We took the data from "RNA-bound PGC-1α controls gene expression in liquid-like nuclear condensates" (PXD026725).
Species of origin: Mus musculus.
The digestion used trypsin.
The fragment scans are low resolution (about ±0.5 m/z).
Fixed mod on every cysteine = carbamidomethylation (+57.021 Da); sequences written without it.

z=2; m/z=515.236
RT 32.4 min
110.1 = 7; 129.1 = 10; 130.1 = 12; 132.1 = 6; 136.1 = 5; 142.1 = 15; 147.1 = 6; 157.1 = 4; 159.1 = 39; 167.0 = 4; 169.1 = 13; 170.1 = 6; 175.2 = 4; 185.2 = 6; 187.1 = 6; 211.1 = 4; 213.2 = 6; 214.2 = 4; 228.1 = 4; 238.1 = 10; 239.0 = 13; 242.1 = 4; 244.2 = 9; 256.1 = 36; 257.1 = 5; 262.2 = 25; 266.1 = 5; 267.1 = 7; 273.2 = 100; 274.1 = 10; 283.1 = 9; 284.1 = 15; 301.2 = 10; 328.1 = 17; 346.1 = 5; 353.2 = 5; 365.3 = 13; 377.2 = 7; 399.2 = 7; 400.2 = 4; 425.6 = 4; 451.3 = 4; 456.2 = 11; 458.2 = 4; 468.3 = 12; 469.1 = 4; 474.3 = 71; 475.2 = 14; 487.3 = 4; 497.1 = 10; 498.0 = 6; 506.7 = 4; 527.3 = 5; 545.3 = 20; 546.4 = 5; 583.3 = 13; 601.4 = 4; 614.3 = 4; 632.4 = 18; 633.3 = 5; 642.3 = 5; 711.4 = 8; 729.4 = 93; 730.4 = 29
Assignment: NWPSAPDDK
Estimated probability: 0.99
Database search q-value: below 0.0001 | Species: Mus musculus | Neutral mass: 1028.457 Da | Order not shown by the fragments: N1-W2
Annotated peaks: 129.1: y1-H2O | 130.1: y1-NH3 | 147.1: y1 | 159.1: immonium W | 244.2: y2-H2O | 262.2: y2 | 273.2: a2 | 283.1: b2-H2O | 284.1: b2-NH3 | 301.2: b2 | 365.3: y7^2+ | 377.2: y3 | 456.2: y4-H2O | 468.3: b4-NH3 | 469.1: b4-NH3 13C | 474.3: y4 | 475.2: y4 13C | 527.3: y5-H2O | 545.3: y5 | 546.4: y5 13C | 614.3: y6-H2O | 632.4: y6 | 633.3: y6 13C | 711.4: y7-H2O | 729.4: y7 | 730.4: y7 13C